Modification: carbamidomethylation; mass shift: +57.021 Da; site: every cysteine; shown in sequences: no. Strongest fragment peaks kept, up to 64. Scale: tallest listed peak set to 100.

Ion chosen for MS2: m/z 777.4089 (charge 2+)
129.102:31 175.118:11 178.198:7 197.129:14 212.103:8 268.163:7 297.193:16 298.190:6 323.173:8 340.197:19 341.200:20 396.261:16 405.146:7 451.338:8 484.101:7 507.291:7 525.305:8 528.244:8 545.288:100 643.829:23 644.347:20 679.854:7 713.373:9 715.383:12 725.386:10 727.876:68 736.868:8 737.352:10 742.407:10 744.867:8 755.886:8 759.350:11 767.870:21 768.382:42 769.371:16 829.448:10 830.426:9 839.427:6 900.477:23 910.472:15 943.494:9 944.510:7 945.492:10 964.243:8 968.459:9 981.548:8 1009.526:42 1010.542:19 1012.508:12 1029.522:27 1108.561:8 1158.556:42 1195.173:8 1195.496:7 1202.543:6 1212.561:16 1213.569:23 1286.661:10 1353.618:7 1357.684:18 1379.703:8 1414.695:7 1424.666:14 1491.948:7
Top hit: VPAKEEANAVPLCR
Confidence: 99%
Mods: only the fixed ones
Calculated mass: 1552.8032 Da
Error: +0.1 ppm
Peaks accounted for: y1 (175.118), b2 (197.129), b3 (268.163), internal PAK (297.193), b4 (396.261), b5-H2O (507.291), b5 (525.305), y4 (545.288), y11 2+ (643.829), y5 (644.347), y6 (715.383), b7 (725.386), y13 2+ (727.876), y7 (829.448), b8 (839.427), y8 (900.477), b9 (910.472), b10 (1009.526), y9-NH3 (1012.508), y9 (1029.522), y10 (1158.556), y11 (1286.661), y12 (1357.684), b13 (1379.703)

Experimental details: The fragmentation method was HCD. Origin: chemical peptide synthesis.